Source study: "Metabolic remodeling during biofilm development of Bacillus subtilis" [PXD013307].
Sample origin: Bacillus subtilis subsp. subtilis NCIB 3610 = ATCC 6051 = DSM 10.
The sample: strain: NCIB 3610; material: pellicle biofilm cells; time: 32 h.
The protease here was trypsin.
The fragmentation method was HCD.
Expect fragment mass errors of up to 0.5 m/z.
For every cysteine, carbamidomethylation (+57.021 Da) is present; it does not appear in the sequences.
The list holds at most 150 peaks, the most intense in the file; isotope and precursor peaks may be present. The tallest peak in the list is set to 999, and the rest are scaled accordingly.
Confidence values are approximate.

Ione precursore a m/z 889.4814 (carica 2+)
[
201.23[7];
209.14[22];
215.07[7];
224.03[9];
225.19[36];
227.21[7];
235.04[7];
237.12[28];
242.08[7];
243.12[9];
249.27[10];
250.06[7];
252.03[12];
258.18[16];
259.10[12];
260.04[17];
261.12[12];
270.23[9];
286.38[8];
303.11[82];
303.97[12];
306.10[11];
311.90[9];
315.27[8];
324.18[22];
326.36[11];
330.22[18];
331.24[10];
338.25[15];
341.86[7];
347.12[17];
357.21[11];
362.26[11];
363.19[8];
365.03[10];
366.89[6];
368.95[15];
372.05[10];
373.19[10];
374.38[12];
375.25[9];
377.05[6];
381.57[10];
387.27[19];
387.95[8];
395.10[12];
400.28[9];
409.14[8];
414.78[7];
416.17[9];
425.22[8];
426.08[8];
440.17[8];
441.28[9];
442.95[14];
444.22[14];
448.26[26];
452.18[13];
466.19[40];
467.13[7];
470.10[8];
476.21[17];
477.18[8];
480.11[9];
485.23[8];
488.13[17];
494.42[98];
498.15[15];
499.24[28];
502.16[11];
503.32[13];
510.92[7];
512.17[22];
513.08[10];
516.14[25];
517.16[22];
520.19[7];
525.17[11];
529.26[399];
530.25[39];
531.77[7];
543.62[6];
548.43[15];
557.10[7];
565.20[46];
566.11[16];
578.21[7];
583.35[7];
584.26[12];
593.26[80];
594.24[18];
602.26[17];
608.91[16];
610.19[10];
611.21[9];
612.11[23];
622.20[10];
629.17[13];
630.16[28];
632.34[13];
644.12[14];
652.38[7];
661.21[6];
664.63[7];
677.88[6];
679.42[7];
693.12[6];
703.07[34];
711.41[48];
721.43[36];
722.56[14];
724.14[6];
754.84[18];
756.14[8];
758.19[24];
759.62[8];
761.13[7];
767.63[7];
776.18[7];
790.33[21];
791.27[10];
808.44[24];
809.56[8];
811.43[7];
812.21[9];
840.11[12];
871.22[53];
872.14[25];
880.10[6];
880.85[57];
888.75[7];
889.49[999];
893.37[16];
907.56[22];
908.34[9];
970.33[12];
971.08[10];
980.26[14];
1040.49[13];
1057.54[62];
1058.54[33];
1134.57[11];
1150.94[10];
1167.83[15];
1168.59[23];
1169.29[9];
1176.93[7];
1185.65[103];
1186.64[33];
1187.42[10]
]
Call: VGLSHVQSVLNDPEKR, probability 99%
Modified residues: none
Theoretical neutral mass: 1776.9482 Da
Bond coverage: 10 of 15
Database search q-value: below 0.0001
Source protein: Nitrite reductase [NAD(P)H] (nasD, P42435)
Protein's organism: Bacillus subtilis
Marked peaks:
  303.11 y2
  529.26 y4
  871.22 y7
  1057.54 y9
  1185.65 y10
  711.41 y12 2+
  270.23 b3
  357.21 b4
  494.42 b5
  593.26 b6
  721.43 b7
  808.44 b8
  907.56 b9
  1134.57 b11
  476.21 b5-H2O
  790.33 b8-H2O
  466.19 a5
  565.20 a6
  530.25 y4 13C
  594.24 b6 13C
  722.56 b7 13C
  791.27 b8-H2O 13C
  809.56 b8 13C
  872.14 y7 13C
  1058.54 y9 13C
  1186.64 y10 13C